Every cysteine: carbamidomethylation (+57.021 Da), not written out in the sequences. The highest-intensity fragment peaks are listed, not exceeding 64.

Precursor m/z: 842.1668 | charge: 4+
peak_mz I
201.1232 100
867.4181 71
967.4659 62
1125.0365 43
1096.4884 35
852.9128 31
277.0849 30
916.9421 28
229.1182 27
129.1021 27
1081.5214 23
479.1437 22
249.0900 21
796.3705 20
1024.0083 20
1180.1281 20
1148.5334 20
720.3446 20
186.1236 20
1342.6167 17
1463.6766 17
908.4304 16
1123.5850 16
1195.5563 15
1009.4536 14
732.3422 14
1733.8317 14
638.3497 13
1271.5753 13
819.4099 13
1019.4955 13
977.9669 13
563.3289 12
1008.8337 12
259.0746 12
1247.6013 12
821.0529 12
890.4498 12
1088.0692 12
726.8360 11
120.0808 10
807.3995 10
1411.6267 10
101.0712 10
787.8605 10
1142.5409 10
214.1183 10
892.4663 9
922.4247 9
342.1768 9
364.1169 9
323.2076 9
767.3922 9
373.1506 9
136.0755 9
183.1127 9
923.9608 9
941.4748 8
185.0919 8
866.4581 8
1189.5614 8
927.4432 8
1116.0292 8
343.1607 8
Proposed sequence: DLNSDM(+15.99)DSILASLKLPPKSEVSSDEDIQFR
Confidence: 90%
Modifications: oxidation on M6 | Chemical formula: C143H233N37O54S | Calculated mass: 3364.6344 Da | Error: +1.1 ppm | Matched intensity: 37% | Bonds covered: 14 of 29 | Neutral mass: 3364.638 Da
Assigned peaks:
201.1232: a2
867.4181: y15^2
1096.4884: y9
229.1182: b2
1180.1281: y21^2
1123.5850: y20^2
1195.5563: y10
1009.4536: y8
1733.8317: y15
638.3497: internal PPKSEV
563.3289: y4
1088.0692: y19^2
120.0808: immonium F
807.3995: y6
1411.6267: y12
101.0712: immonium Q
922.4247: y7
323.2076: internal PPK
923.9608: y16^2
343.1607: b3

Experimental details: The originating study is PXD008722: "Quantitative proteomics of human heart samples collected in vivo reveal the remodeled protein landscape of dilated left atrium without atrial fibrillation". The sample was obtained from Homo sapiens. The sample: material: right atrium biopsy; clinical group: mitral valve regurgitation; fraction: 4. The protease here was trypsin. Tandem mass spectra were obtained on Q Exactive by means of HCD fragmentation.